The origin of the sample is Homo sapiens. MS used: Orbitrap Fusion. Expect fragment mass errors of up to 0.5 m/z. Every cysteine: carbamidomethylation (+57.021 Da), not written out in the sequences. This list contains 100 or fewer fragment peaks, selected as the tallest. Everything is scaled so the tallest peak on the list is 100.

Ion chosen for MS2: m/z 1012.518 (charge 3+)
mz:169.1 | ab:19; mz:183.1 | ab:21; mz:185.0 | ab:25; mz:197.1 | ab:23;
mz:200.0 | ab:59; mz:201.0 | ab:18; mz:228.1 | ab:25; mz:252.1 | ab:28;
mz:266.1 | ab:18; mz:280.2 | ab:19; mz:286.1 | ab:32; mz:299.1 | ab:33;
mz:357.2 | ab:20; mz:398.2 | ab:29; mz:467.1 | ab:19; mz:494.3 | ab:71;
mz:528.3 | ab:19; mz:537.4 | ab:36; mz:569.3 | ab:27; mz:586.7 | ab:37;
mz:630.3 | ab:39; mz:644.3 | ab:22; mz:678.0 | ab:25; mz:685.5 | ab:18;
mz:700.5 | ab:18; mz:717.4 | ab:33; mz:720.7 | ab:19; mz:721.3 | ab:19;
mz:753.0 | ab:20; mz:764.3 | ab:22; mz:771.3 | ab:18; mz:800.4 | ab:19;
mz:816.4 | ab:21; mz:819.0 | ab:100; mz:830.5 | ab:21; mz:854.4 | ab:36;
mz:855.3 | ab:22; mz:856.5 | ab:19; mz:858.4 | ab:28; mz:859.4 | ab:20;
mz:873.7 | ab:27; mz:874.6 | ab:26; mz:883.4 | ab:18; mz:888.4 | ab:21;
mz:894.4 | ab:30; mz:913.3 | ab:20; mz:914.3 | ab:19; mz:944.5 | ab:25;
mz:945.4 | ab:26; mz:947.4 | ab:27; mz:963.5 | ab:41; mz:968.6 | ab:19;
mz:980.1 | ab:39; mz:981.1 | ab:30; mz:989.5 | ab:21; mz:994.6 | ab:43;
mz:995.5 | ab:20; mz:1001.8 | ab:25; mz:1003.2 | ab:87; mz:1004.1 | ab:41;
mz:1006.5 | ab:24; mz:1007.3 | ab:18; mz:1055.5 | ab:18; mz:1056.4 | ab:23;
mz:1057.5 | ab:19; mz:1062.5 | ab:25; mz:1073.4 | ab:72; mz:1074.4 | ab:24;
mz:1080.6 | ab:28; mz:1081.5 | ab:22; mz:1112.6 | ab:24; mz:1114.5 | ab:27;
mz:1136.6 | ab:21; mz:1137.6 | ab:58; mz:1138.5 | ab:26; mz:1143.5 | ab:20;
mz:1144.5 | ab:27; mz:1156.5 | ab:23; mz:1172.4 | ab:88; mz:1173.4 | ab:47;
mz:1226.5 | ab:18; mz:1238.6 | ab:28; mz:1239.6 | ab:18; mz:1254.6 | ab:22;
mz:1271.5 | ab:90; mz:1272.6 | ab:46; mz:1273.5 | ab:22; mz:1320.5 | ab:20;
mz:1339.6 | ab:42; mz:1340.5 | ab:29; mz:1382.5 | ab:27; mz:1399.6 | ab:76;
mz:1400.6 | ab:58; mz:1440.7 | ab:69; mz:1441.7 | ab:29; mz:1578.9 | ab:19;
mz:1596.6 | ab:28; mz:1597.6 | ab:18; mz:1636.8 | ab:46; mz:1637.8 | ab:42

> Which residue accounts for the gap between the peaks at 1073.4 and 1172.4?
The separation is 99.0, consistent with valine (V) at residue mass 99.1.

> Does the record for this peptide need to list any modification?
The answer is yes: a heavy SILAC label on K24 and a heavy SILAC label on K28.

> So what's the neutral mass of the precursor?
That works out to 3034.532 Da: (m/z − 1.00728) × 3.

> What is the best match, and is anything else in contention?
- DGLASYNHSQVVQPVTTTGPEHSK(+8.01)PLEK(+8.01)	secure, 99%

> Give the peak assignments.
m/z 266.1: y2-H2O
m/z 286.1: b3
m/z 357.2: b4
m/z 494.3: y4
m/z 537.4: b10²⁺
m/z 569.3: y10²⁺
m/z 586.7: b11²⁺
m/z 630.3: y5
m/z 700.5: b13²⁺
m/z 717.4: y6
m/z 819.0: y15²⁺
m/z 854.4: y7
m/z 855.3: y7+i
m/z 858.4: b8
m/z 859.4: b8+i
m/z 883.4: y16²⁺
m/z 945.4: b9
m/z 1006.5: prec-H2O³⁺
m/z 1055.5: b10-H2O
m/z 1062.5: y9-H2O
m/z 1073.4: b10
m/z 1074.4: b10+i
m/z 1080.6: y9
m/z 1081.5: y9+i
m/z 1137.6: y10
m/z 1138.5: y10+i
m/z 1172.4: b11
m/z 1173.4: b11+i
m/z 1238.6: y11
m/z 1239.6: y11+i
m/z 1271.5: b12 or b24²⁺
m/z 1339.6: y12
m/z 1340.5: y12+i
m/z 1382.5: b13-NH3
m/z 1399.6: b13
m/z 1400.6: b13+i
m/z 1440.7: y13
m/z 1441.7: y13+i
m/z 1636.8: y15
m/z 1637.8: y15+i

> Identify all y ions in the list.
y4, y5, y6, y7, y9, y10, y11, y12, y13, y15 and y16.

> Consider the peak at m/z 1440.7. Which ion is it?
The ion at m/z 1440.7 is y13, corresponding to the last 13 residues (TTTGPEHSKPLEK), charge 1+.